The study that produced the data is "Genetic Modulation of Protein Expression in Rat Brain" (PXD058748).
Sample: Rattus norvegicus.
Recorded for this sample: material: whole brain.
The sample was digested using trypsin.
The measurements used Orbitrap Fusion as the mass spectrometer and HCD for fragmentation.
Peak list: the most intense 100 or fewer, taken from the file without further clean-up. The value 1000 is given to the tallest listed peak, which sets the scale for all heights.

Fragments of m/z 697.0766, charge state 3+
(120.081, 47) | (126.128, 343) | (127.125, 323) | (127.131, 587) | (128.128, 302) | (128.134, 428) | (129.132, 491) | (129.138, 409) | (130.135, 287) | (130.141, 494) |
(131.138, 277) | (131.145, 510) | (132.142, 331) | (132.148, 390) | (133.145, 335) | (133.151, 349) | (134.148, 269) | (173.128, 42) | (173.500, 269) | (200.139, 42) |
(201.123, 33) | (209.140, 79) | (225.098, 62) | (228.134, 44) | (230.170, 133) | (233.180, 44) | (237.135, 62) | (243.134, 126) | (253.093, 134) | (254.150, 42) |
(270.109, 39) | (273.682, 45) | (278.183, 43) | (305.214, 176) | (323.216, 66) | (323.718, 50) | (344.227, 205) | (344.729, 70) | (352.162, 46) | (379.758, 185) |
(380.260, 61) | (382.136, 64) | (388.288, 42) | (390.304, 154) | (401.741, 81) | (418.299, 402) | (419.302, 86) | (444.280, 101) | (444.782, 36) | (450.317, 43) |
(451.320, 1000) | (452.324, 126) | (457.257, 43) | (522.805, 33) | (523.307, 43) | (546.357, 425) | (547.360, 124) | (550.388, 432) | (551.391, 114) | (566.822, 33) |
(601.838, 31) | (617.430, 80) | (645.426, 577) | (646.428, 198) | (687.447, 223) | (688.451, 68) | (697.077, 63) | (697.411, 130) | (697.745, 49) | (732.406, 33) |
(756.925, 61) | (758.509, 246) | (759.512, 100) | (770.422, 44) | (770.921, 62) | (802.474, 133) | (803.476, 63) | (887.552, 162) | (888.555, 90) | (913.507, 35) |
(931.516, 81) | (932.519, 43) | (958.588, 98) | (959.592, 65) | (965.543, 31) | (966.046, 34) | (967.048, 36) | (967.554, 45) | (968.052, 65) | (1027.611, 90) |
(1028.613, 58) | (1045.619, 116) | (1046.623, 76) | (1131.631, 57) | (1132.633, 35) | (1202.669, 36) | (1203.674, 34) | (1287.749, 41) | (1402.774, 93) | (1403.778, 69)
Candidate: (tmtpro)-IQVLEASLEDHVK(tmtpro)
Chance of being right: 99%
Modified residues: a TMTpro tag on the N-terminus and a TMTpro tag on K13
Molecular formula: C81[13C]14H159N19[15N]4O28
Precursor error: +0.2 ppm
Intensity explained: 90%
Backbone bonds with an ion: 12 of 12
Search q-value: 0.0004
Peaks accounted for:
m/z 451.320: y1+
m/z 550.388: y2+
m/z 687.447: y3+
m/z 344.227: y3++
m/z 802.474: y4+
m/z 401.741: y4++
m/z 931.516: y5+
m/z 522.805: y6++
m/z 1131.631: y7+
m/z 1202.669: y8+
m/z 601.838: y8++
m/z 418.299: b1+
m/z 546.357: b2+
m/z 645.426: b3+
m/z 758.509: b4+
m/z 887.552: b5+
m/z 958.588: b6+
m/z 1045.619: b7+
m/z 1287.749: b9+
m/z 1402.774: b10+
m/z 770.422: b11++
m/z 913.507: y5-H2O+
m/z 457.257: y5-H2O++
m/z 1027.611: b7-H2O+
m/z 390.304: a1+
m/z 617.430: a3+
m/z 697.077: precursor+++
m/z 173.128: int(SL-CO)
m/z 200.139: int(QV-CO)
m/z 201.123: int(SL)
m/z 209.140: int(HV-CO)
m/z 225.098: int(DH-CO)
m/z 228.134: int(QV)
m/z 237.135: int(HV)
m/z 243.134: int(LE)
m/z 253.093: int(DH)
m/z 352.162: int(DHV)
m/z 382.136: int(EDH)
m/z 305.214: cleaved tag
m/z 126.128: reporter
m/z 127.125: reporter
m/z 127.131: reporter
m/z 128.128: reporter
m/z 128.134: reporter
m/z 129.132: reporter
m/z 129.138: reporter
m/z 130.135: reporter
m/z 130.141: reporter
m/z 131.138: reporter
m/z 131.145: reporter
m/z 132.142: reporter
m/z 132.148: reporter
m/z 133.145: reporter
m/z 133.151: reporter
m/z 134.148: reporter
m/z 344.729: y3++ iso1
m/z 419.302: b1+ iso1
m/z 452.324: y1+ iso1
m/z 523.307: y6++ iso1
m/z 547.360: b2+ iso1
m/z 551.391: y2+ iso1
m/z 646.428: b3+ iso1
m/z 688.451: y3+ iso1
m/z 697.411: precursor+++ iso1
m/z 697.745: precursor+++ iso2
m/z 759.512: b4+ iso1
m/z 770.921: b11++ iso1
m/z 803.476: y4+ iso1
m/z 888.555: b5+ iso1
m/z 932.519: y5+ iso1
m/z 959.592: b6+ iso1
m/z 1028.613: b7-H2O+ iso1
m/z 1046.623: b7+ iso1
m/z 1132.633: y7+ iso1
m/z 1203.674: y8+ iso1
m/z 1403.778: b10+ iso1